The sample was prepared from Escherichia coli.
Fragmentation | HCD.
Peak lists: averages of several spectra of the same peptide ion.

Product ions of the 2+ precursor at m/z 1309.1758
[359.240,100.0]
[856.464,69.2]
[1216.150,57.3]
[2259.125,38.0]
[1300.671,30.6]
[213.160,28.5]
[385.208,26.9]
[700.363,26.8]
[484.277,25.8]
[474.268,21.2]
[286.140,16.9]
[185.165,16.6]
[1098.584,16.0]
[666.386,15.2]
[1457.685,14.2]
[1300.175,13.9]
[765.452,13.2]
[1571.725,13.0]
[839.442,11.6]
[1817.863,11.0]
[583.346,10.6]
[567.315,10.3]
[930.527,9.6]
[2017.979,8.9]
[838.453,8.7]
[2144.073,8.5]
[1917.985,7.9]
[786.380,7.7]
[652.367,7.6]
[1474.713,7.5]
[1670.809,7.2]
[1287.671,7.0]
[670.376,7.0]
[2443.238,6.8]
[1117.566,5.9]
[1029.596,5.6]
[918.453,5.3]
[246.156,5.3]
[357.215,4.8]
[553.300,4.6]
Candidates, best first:
- ADVVVVSIFVNPMQFDRPEDLAR: near certain, 99%
Modifications: none; Elemental formula: C117H185N31O35S; Protein: Pantothenate synthetase (panC, P31663)
Ions assigned: y2 = 246.156; b3 = 286.140; a4 = 357.215; y3 = 359.240; b4 = 385.208; y4 = 474.268; b5 = 484.277; b6 = 583.346; b7-H2O = 652.367; b7 = 670.376; y6 = 700.363; b8-H2O = 765.452; y7-H2O = 838.453; y7-NH3 = 839.442; y7 = 856.464; b9 = 930.527; b10 = 1029.596; y21^2+ = 1216.150; prec-H2O^2+ = 1300.175; prec-NH3^2+ = 1300.671; y12-NH3 = 1457.685; y12 = 1474.713; y13-NH3 = 1571.725; y14-NH3 = 1670.809; y15-NH3 = 1817.863; b17 = 1917.985; y17-NH3 = 2017.979; b19 = 2144.073; b20 = 2259.125; b22 = 2443.238